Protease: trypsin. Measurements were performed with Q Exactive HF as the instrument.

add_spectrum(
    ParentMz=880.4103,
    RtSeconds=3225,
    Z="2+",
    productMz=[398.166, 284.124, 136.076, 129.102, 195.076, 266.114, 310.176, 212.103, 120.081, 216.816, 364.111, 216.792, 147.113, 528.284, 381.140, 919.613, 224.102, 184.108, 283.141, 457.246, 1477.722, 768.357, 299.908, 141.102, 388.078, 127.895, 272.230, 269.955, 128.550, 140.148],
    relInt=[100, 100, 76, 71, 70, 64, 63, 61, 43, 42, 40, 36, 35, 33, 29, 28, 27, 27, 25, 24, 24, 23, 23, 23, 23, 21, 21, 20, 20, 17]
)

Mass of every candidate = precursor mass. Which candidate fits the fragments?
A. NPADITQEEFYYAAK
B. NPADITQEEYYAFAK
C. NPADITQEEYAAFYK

Which one? C, NPADITQEEYAAFYK.

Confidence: firm
Peak assignments: 398.166 b4; 284.124 int PAD; 136.076 Y immonium; 129.102 y1-18; 195.076 b2-17; 266.114 b3-17; 310.176 y2; 212.103 b2; 120.081 F immonium; 147.113 y1; 528.284 y4; 381.140 b4-17; 184.108 a2; 283.141 b3; 457.246 y3